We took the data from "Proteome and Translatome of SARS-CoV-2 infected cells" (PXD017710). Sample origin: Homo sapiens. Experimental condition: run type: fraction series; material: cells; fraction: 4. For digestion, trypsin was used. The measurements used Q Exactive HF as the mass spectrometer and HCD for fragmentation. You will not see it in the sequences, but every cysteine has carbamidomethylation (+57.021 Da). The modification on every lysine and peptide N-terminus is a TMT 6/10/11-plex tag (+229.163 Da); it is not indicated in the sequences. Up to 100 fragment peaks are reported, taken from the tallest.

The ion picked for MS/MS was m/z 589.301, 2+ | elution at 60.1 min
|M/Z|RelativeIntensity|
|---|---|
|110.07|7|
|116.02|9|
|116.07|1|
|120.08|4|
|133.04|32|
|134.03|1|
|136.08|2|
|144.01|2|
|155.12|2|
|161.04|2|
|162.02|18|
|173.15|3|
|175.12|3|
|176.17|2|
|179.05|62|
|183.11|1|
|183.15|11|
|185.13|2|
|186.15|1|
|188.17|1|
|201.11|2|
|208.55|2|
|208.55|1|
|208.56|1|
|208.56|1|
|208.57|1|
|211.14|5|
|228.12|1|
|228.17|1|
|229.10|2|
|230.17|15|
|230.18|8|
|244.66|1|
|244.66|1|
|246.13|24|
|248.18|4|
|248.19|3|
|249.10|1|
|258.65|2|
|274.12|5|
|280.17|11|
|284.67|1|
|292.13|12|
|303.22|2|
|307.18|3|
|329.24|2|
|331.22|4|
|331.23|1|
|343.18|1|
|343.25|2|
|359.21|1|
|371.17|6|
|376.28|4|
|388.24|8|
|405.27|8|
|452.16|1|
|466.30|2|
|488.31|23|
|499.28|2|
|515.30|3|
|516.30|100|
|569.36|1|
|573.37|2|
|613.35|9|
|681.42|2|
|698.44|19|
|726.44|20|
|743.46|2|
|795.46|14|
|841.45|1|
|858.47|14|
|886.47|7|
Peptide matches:
- TGQPLCIC [very high]
Mods: only the fixed ones; Formula: C46[13C]4H85N12[15N]O15S2; Calculated monoisotopic mass: 1176.5834 Da; Intensity explained: 67%; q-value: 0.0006; Protein match: Histidine--tRNA ligase, cytoplasmic (HARS1, P12081); Precursor neutral mass: 1176.587 Da
Interpreted peaks: immonium C(cam) (133.04) | y1-H2O (161.04) | y1 (179.05) | int(PL-CO) (183.15) | int(PL) (211.14) | tag ion (230.17) | y2-H2O (274.12) | y2 (292.13) | a1 (303.22) | b1 (331.22) | int(PLC) (371.17) | b2 (388.24) | y3 (452.16) | a3 (488.31) | b3-NH3 (499.28) | b3 (516.30) | b4 (613.35) | a5 (698.44) | b5 (726.44) | a6 (858.47) | b6 (886.47)